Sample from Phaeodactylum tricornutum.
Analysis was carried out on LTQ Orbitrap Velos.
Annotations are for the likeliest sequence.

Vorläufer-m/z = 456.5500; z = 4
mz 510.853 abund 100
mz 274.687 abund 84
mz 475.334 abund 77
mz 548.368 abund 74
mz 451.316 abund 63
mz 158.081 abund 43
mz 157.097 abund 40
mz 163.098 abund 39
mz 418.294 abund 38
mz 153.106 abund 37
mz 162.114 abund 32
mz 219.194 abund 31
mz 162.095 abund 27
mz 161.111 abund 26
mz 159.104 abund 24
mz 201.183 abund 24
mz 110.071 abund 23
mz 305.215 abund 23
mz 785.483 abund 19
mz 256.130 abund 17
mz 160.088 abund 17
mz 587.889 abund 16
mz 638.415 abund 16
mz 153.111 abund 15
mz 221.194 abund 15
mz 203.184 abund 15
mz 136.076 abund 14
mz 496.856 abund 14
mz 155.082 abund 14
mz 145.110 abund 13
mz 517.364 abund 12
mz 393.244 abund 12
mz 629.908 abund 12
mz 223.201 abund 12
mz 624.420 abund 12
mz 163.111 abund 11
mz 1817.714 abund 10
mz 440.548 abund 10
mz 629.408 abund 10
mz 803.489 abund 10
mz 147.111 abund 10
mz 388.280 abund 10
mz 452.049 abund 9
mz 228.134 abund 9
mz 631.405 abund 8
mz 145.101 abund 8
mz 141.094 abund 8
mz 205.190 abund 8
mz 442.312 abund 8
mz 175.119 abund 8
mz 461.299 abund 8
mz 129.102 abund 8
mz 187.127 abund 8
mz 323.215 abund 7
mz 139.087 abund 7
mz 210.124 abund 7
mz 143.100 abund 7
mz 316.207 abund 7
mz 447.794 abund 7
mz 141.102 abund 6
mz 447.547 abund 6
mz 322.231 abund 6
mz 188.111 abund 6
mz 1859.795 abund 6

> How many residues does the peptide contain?
A total of 9 residues.

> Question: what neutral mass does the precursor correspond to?
Result 1822.171 Da; calc: (m/z − 1.00728) × 4.

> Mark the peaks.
[(155.082, "int PG"), (256.130, "int PGT"), (274.687, "y_2 2+"), (305.215, "whole tag"), (316.207, "y_3-H2O 2+"), (393.244, "y_5-H2O 2+"), (418.294, "b_1"), (451.316, "y_1"), (452.049, "p-H2O 4+"), (475.334, "b_3 2+"), (510.853, "b_4 2+"), (517.364, "b_2"), (548.368, "y_2"), (587.889, "b_6 2+"), (629.408, "b_7-H2O 2+"), (629.908, "b_7-H2O 2+ isotope"), (631.405, "y_3-H2O"), (638.415, "b_7 2+"), (785.483, "y_5-H2O"), (803.489, "y_5")]

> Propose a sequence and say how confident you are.
[iTRAQ8plex]-IVK[iTRAQ8plex]APGTPK[iTRAQ8plex]
Certainty: 0.99

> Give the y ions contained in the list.
y1, y2 and y5.

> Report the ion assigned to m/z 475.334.
Identity of m/z 475.334: b_3 2+ - the first 3 residues (IVK), charge 2+.

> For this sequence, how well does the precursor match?
Theoretical m/z 456.5525; mass error -5.4 ppm.